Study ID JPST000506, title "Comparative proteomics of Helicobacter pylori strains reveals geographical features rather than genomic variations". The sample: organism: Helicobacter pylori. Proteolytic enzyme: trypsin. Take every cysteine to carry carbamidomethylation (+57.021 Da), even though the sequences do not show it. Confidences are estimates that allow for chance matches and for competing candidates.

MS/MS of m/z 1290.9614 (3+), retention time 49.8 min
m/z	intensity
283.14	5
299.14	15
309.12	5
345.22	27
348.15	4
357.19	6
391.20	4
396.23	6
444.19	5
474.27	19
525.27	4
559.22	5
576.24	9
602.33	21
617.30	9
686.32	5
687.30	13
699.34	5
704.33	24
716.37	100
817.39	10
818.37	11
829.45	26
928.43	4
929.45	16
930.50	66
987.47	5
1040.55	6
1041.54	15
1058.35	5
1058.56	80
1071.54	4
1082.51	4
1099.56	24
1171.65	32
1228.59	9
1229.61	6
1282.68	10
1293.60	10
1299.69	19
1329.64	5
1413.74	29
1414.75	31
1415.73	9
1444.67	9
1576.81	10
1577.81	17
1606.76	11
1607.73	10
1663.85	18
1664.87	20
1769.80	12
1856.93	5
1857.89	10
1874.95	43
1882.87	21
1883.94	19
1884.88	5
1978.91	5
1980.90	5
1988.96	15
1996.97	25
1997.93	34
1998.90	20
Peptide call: KNNPYSPQGIETNYYLNPNSYNQIQTINQELGR
Confidence: 99%
Modifications: none
Chemical formula: C169H256N48O57
Precursor error: +0.4 ppm
Backbone bonds with an ion: 23 of 32
Measured neutral mass: 3869.862 Da
Order not fixed by the main ion series: K1-N3, P4-Y5, P7-Q8, G9-I10, N13-Y14, P18-N19, L31-R33
Fragment matches: y3 +LGR 345.22 | y4 +E 474.27 | y5 +Q 602.33 | y6 +N 716.37 | y7 +I 829.45 | y8 +T 930.50 | y9 +Q 1058.56 | y10 +I 1171.65 | y11 +Q 1299.69 | y12 +N 1413.74 | y13 +Y 1576.81 | y14 +S 1663.85 | y16 +PN 1874.95 | y17 +N 1988.96 | b3 +KNN 357.19 | b5 +PY 617.30 | b6 +S 704.33 | b8 +PQ 929.45 | b10 +GI 1099.56 | b11 +E 1228.59 | b12 +T 1329.64 | b14 +NY 1606.76 | b15 +Y 1769.80 | b16 +L 1882.87 | b17 +N 1996.97 | y6-NH3 699.34 | y9-H2O 1040.55 | y9-NH3 1041.54 | y11-NH3 1282.68 | y16-H2O 1856.93 | y16-NH3 1857.89 | b6-H2O 686.32 | b10-NH3 1082.51 | b17-H2O 1978.91 | internal PQG 283.14 | internal PNS 299.14 | internal PYS 348.15 | internal YLN 391.20 | internal PQGI 396.23 | internal PQGIE 525.27 | internal PNSYN 576.24 | y12 isotope 1414.75 | y13 isotope 1577.81 | y14 isotope 1664.87